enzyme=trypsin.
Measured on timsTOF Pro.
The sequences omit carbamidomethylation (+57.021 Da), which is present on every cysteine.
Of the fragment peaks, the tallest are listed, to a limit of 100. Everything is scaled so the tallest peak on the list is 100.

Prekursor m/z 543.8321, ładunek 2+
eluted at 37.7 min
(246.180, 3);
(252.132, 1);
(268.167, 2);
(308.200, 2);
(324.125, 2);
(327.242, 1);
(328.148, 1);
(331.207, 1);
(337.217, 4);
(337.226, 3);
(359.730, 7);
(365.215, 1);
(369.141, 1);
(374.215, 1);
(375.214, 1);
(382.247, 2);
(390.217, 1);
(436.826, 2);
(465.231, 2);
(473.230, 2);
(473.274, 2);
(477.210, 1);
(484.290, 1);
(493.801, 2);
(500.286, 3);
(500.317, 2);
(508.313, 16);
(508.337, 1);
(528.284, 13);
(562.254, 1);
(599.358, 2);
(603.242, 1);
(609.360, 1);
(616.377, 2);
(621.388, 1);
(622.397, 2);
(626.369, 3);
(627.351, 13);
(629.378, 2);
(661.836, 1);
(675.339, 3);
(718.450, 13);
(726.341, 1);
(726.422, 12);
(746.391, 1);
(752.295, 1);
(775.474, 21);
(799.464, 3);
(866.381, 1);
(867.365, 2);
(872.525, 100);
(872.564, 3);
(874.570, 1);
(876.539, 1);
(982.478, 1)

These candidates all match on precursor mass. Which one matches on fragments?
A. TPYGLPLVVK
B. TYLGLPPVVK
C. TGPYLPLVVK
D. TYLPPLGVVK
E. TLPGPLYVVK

Option E. b and y ions with a match: 1 for A, 1 for B, 1 for C, 1 for D and 7 for E.

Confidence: 99%
Annotated peaks: y2 246.180, internal PGP 252.132, internal LPG 268.167, y6++ 359.730, internal PLYV 473.274, y4 508.313, internal PGPLY 528.284, y5 621.388, internal PGPLYV 627.351, y6 718.450, y7 775.474, y8 872.525